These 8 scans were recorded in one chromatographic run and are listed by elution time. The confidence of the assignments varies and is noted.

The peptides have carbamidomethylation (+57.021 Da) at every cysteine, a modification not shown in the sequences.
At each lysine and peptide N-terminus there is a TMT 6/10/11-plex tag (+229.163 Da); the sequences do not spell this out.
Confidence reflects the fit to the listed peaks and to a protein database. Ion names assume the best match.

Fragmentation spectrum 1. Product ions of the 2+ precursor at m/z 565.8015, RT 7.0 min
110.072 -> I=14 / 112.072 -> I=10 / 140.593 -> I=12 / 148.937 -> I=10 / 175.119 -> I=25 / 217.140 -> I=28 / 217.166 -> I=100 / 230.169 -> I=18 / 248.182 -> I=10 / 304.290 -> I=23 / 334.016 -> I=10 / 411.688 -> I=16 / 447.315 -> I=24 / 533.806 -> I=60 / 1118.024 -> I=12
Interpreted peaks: none made
Peptide call: not identified

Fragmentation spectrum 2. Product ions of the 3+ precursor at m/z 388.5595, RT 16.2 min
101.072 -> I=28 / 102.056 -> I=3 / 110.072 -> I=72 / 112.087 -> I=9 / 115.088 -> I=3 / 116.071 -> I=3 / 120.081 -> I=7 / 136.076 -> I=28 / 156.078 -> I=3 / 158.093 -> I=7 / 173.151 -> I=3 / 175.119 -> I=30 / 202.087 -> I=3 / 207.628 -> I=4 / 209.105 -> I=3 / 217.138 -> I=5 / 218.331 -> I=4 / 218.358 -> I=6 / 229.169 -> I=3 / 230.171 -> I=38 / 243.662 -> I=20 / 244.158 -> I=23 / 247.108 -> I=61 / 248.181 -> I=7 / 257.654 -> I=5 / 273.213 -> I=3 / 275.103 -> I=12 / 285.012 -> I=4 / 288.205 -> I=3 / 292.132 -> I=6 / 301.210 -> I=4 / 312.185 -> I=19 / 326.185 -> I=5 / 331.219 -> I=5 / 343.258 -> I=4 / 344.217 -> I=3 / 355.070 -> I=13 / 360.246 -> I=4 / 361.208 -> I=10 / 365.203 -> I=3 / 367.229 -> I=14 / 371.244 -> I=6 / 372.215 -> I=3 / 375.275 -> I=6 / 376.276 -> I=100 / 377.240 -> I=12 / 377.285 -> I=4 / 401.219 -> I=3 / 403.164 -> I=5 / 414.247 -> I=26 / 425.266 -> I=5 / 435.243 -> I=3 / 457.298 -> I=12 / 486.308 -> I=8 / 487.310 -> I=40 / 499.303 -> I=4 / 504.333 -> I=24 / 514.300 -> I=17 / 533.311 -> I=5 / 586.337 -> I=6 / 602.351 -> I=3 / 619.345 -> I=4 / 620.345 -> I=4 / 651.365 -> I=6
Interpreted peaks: {"imm. H": 110.07, "imm. R-NH3": 112.09, "imm. F": 120.08, "y1-NH3": 158.09, "y1": 175.12, "y4++": 207.63, "cleaved tag": 230.17, "b2++": 257.65, "b3++": 326.19, "b1": 367.23, "y4": 414.25, "a2": 486.31, "b2": 514.30, "b3": 651.37}
Peptide call: HFHVPAAR, 0.30

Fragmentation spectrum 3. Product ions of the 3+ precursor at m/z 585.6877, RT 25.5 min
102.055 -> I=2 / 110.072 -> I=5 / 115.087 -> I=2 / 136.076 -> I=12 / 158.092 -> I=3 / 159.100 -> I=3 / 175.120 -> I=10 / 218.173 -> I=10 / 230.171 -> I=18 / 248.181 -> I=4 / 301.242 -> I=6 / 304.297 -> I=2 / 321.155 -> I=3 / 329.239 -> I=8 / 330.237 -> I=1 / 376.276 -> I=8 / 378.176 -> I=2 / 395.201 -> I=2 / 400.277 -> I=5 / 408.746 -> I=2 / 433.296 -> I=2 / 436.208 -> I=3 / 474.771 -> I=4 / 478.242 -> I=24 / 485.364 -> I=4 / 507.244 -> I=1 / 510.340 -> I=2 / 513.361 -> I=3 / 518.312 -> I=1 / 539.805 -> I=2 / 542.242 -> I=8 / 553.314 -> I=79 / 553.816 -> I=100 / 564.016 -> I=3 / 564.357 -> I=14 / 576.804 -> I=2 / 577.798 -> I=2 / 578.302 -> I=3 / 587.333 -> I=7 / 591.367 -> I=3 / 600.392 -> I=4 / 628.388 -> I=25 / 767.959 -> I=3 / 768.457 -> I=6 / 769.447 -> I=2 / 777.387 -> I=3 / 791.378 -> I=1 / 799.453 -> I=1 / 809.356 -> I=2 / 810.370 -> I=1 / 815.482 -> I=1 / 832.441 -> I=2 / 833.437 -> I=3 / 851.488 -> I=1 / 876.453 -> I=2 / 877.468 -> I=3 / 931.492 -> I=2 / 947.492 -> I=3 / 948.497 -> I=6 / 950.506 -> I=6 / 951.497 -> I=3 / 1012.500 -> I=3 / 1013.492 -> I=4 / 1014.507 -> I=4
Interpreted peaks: none made
Peptide call: unidentified

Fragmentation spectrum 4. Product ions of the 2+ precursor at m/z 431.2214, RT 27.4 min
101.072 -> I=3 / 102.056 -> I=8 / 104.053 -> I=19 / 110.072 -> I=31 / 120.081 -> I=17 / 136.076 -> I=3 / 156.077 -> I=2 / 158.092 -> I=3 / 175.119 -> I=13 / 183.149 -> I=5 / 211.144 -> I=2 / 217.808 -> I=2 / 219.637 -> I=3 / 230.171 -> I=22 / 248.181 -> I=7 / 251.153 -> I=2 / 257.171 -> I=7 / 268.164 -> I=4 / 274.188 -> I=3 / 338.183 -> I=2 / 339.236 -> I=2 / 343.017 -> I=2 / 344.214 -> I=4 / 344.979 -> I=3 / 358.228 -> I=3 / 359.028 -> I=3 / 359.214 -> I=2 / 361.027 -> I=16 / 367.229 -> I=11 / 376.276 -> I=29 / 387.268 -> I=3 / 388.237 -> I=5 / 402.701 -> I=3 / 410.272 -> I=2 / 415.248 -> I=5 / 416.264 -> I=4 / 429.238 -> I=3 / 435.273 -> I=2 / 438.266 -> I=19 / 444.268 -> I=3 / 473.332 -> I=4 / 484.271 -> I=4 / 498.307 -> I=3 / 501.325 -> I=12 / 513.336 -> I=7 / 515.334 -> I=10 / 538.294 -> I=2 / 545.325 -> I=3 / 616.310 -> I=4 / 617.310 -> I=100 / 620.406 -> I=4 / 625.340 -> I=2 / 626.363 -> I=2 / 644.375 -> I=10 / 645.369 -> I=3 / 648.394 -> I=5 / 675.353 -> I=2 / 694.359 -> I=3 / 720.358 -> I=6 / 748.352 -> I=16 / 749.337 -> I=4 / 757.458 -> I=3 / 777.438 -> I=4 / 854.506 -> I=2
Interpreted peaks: none made
Peptide call: unassigned

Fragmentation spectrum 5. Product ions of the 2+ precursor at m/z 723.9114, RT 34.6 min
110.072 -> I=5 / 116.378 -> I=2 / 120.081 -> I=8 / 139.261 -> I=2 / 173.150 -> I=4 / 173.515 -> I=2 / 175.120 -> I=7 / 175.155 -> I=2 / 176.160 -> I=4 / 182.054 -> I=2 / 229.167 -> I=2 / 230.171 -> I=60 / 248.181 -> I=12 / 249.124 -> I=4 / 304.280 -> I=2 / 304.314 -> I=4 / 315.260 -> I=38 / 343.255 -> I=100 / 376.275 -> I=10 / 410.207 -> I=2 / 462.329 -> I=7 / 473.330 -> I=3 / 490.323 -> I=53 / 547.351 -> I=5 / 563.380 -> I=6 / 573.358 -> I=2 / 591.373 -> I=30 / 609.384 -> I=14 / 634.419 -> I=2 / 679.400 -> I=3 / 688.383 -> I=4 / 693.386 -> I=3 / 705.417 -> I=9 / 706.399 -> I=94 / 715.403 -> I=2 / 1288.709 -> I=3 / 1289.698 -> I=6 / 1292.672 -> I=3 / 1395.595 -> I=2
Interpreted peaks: none made
Peptide call: unassigned

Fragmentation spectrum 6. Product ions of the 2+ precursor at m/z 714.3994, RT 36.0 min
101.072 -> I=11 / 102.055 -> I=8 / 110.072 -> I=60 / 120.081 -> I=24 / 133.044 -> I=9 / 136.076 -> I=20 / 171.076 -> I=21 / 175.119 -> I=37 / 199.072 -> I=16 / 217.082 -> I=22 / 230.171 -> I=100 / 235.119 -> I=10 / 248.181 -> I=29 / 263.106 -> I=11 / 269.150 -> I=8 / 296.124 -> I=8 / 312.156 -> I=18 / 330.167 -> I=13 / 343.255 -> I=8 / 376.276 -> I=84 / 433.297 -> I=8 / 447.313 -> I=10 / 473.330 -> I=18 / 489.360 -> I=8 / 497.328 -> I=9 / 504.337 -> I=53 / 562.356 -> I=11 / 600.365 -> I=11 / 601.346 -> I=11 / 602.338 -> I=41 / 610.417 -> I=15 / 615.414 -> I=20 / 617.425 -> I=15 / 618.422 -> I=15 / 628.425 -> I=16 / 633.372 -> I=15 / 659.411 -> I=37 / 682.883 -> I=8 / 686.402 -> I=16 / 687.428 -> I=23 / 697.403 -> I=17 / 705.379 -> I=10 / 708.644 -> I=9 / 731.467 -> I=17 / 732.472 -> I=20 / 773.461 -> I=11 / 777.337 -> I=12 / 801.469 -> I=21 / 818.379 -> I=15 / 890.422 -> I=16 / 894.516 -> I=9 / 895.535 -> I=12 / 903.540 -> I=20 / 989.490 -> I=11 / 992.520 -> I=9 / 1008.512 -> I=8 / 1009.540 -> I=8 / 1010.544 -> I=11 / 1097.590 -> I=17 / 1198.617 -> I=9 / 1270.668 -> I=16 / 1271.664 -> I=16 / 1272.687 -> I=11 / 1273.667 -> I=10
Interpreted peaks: none made
Peptide call: not identified

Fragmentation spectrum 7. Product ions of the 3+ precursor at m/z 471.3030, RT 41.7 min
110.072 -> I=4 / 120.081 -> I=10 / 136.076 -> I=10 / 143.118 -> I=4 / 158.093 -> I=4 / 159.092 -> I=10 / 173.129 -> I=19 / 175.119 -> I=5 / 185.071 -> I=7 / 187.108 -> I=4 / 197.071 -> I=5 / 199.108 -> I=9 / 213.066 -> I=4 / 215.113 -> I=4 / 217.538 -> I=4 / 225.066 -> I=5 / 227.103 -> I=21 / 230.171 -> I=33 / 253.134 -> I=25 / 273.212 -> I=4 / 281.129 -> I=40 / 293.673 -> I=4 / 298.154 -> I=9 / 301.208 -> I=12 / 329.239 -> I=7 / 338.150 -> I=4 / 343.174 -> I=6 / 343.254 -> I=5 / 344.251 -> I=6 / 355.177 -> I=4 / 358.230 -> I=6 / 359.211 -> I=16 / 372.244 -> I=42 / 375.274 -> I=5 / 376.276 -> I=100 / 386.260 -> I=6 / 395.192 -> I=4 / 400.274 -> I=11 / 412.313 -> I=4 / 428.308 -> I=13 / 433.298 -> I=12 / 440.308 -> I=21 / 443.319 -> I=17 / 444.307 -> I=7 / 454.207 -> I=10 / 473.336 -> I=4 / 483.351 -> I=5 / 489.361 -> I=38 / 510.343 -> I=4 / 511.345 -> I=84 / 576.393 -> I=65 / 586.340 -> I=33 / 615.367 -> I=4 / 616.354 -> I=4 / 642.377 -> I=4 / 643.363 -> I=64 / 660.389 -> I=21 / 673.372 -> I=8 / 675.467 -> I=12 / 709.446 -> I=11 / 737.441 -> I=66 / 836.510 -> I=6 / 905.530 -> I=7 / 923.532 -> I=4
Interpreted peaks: {"VS internal": 187.11, "PE-CO internal": 199.11, "PE internal": 227.10, "cleaved tag": 230.17, "y1": 376.28, "a2": 412.31, "b2": 440.31, "a3": 483.35, "y2": 489.36, "b3": 511.35, "y3": 576.39, "y4": 675.47, "a5": 709.45, "b5": 737.44, "b6": 836.51, "b7-H2O": 905.53}
Peptide call: PLAPEVSIK, 0.90

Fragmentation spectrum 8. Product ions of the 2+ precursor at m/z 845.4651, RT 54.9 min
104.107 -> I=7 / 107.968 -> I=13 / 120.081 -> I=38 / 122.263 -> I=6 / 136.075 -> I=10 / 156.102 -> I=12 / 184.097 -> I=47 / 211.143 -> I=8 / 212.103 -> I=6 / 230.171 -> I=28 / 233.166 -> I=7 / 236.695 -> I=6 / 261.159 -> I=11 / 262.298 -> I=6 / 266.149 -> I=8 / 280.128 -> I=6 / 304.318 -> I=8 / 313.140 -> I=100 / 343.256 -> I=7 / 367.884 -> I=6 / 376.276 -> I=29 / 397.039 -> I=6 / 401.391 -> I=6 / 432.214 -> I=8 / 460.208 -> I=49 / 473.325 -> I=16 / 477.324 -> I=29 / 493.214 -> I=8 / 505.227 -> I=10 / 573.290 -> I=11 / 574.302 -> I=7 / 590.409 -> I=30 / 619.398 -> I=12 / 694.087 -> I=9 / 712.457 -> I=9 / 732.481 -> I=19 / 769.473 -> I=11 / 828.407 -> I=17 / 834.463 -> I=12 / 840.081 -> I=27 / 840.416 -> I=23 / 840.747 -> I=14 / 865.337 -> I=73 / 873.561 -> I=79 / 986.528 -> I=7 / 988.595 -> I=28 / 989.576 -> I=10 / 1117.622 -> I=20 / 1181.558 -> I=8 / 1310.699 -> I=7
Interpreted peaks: none made
Peptide call: unidentified

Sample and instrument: Material from Rattus norvegicus was analysed. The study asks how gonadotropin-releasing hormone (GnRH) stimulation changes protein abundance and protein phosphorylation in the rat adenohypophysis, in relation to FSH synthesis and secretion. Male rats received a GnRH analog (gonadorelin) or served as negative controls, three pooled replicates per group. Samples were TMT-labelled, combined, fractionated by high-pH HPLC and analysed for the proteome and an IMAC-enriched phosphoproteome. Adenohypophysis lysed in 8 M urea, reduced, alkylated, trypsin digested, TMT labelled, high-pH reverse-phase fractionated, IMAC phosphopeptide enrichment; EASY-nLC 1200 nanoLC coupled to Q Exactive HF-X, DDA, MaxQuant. The sample: material: adenohypophysis; multiplexed conditions: negative control and GnRH (gonadorelin) treated. The proteins underwent trypsin digestion. MS2 fragmentation method: HCD.